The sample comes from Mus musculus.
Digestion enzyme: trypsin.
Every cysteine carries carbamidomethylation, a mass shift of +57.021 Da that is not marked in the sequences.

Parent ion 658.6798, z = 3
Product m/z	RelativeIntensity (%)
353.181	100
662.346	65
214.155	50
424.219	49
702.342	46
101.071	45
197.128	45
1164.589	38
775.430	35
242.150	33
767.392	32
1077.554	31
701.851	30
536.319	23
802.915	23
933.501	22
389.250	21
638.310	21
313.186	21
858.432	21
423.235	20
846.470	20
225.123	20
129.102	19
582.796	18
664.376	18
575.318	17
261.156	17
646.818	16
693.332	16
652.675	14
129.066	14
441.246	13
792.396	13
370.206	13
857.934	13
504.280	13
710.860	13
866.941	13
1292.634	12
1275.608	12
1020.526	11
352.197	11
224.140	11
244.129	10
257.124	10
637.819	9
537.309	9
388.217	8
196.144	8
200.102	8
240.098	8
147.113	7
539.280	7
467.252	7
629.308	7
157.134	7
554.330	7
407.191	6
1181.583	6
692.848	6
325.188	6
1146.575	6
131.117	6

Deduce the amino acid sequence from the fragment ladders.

The precursor, m/z 658.6798 with charge state 3+, has neutral mass 1973.018 Da.

With water plus a proton (19.018) as the starting point, the y ladder from the C-terminus reads:
y1 147.113: +128.095 = K
y2 261.156: +114.043 = N
y3 389.250: +128.094 = K
y4 504.280: +115.030 = D
y5 575.318: +71.038 = A
y6 662.346: +87.028 = S
y7 775.430: +113.084 = L/I
y8 846.470: +71.040 = A
y9 933.501: +87.031 = S
y10 1020.526: +87.025 = S
y11 1077.554: +57.028 = G
y12 1164.589: +87.035 = S
y13 1292.634: +128.045 = Q
The whole peptide (MH+) lies 681.39 above the last y ion, matching an open gap

The b series is read from the N-terminus and starts from a proton (1.007):
b2 242.150: +241.143 = maybe L/I + Q; order not shown
b3 370.206: +128.056 = Q
b4 441.246: +71.040 = A
b5 554.330: +113.084 = L/I

Joining the ladders at b 554.330 and y 1292.634: 128.07 = Q

Putting the steps together: {241.143}QALQQSGSSALSADKNK. This is not a full sequence. L is written for L/I.

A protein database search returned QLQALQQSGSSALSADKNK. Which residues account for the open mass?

241.143 Da is QL, whose residues add up to 241.143.
Total: 1973.018 Da calculated, 1973.018 Da from the precursor.

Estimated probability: 99%
Labelled peaks: 147.113 [y1], 261.156 [y2], 389.250 [y3], 504.280 [y4], 575.318 [y5], 662.346 [y6], 775.430 [y7], 388.217 [y7++], 846.470 [y8], 933.501 [y9], 467.252 [y9++], 1020.526 [y10], 1077.554 [y11], 539.280 [y11++], 1164.589 [y12], 582.796 [y12++], 1292.634 [y13], 646.818 [y13++], 710.860 [y14++], 767.392 [y15++], 802.915 [y16++], 866.941 [y17++], 242.150 [b2], 370.206 [b3], 441.246 [b4], 554.330 [b5], 129.102 [y1-H2O], 244.129 [y2-NH3], 1146.575 [y12-H2O], 1275.608 [y13-NH3], 637.819 [y13-H2O++], 638.310 [y13-NH3++], 701.851 [y14-H2O++], 702.342 [y14-NH3++], 857.934 [y17-H2O++], 858.432 [y17-NH3++], 224.140 [b2-H2O], 225.123 [b2-NH3], 352.197 [b3-H2O], 353.181 [b3-NH3], 423.235 [b4-H2O], 424.219 [b4-NH3], 536.319 [b5-H2O], 537.309 [b5-NH3], 664.376 [b6-H2O], 1181.583 [b12-H2O], 101.071 [a1], 214.155 [a2], 652.675 [parent-H2O+++], 200.102 [int(QA)], 257.124 [int(QQ)], 313.186 [int(LQA)]